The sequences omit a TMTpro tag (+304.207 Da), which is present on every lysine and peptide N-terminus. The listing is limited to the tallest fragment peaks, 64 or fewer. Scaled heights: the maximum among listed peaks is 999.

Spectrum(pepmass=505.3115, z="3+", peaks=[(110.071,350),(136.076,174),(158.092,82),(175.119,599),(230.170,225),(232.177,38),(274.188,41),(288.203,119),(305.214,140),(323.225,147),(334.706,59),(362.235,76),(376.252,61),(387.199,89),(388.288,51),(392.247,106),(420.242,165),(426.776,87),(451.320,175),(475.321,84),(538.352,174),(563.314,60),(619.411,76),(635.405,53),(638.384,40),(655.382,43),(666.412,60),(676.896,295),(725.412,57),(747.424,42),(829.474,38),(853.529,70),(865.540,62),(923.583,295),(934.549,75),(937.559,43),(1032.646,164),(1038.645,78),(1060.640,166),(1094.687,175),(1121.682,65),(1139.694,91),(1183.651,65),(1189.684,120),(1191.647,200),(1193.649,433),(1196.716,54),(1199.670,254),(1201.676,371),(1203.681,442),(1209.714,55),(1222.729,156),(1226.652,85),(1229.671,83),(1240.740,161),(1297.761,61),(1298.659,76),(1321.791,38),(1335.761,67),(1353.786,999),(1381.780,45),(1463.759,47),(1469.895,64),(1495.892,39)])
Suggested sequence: DKVSTTVR
ID confidence: high, 99%
Close rivals: none in contention
Modified residues: only the fixed ones; Elemental formula: C53[13C]14H118N14[15N]4O20; Calculated monoisotopic mass: 1512.9121 Da; Mass error: +0.4 ppm; Share of listed intensity explained: 24%; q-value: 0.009; Precursor neutral mass: 1512.913 Da; Residues the ladder does not order: none
Peak assignments:
175.119: y1
274.188: y2
563.314: y5
1094.687: y7
420.242: b1
426.776: b2(2+)
1038.645: b4
1139.694: b5
1240.740: b6
158.092: y1-17
1121.682: b5-18
1222.729: b6-18
1321.791: b7-18
392.247: a1
619.411: internal KVS
305.214: whole tag

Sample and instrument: The sample analysed here came from Mus musculus. Sample conditions: strain: C57BL/6J; genotype: wild type; mixed in run: ages 6, 15, 24 and 30 months. Digestion: trypsin. Tandem mass spectra were obtained on Orbitrap Fusion Lumos.